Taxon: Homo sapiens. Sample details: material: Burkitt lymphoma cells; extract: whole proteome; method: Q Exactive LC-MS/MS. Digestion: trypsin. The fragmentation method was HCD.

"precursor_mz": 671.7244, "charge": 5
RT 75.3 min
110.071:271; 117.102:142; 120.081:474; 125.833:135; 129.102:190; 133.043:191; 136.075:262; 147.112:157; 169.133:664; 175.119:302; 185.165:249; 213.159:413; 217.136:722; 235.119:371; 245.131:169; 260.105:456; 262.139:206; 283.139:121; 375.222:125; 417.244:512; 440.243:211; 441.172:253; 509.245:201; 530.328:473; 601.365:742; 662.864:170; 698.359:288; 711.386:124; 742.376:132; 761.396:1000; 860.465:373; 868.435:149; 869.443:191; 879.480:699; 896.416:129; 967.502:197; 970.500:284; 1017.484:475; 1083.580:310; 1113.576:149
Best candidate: IMQNTDPHSQEYVEHLKDEAQVC(+57.02)AIIER as its M+1 isotope - probable, 90%
Formula: C142H225N41O49S2
Matched intensity: 50%
Residues the ladder does not order: I1-M2, Q3-Q21
Ion assignments:
110.071,H immonium
133.043,C(cam) immonium
136.075,Y immonium
175.119,y1
217.136,a2
235.119,PH internal
245.131,b2
260.105,MQ internal
417.244,y3
530.328,y4
601.365,y5
761.396,y6
860.465,y7
1017.484,b26+++